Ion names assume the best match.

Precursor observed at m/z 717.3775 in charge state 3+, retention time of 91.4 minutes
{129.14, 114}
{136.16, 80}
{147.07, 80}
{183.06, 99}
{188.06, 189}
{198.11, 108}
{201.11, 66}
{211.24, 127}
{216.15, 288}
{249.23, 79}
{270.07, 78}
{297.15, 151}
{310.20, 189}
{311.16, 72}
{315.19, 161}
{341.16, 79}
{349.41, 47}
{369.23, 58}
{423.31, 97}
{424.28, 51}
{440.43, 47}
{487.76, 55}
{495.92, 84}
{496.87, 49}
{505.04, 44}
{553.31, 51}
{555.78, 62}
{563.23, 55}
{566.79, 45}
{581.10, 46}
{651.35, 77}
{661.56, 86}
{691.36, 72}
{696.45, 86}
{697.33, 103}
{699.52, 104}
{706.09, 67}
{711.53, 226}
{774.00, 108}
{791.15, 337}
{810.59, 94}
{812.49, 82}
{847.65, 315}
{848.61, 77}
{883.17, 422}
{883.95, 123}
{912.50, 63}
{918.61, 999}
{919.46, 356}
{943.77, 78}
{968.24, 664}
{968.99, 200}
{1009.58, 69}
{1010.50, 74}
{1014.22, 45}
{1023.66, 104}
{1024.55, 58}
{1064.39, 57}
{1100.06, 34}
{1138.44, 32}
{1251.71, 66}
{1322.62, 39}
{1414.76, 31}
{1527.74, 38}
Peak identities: 147.07 [y1 +K], 310.20 [y2 +Y], 423.31 [y3 +L], 1023.66 [y8], 1251.71 [y10 +LD], 1322.62 [y11 +A], 791.15 [y13++ +EE], 847.65 [y14++ +I], 883.17 [y15++ +A], 918.61 [y16++ +A], 968.24 [y17++ +V], 216.15 [b2 +NT], 315.19 [b3 +V], 699.52 [b7], 129.14 [y1-H2O], 1009.58 [y18-H2O++], 198.11 [b2-H2O], 297.15 [b3-H2O], 369.23 [b4-NH3], 553.31 [b6-NH3], 188.06 [a2], 711.53 [p-H2O+++], 136.16 [immonium Y], 1024.55 [y8 13C]
Assignment: NTVAAIEEALDVDRMVLYK
How sure: very high
Mods: none; Formula: C94H156N24O31S; Share of listed intensity explained: 61%; Cleavages seen: 12 of 18; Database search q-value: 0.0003; Taxon: Mus musculus; Neutral mass: 2149.111 Da

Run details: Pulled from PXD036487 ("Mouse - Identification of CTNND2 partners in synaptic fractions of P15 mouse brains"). Sample origin: Mus musculus. Conditions of this sample: strain: Swiss; material: brain synaptic membrane fraction; time: postnatal day 15. Digest: trypsin. Note that the data were acquired on Orbitrap Fusion with HCD fragmentation. Fragment tolerance: 0.5 m/z.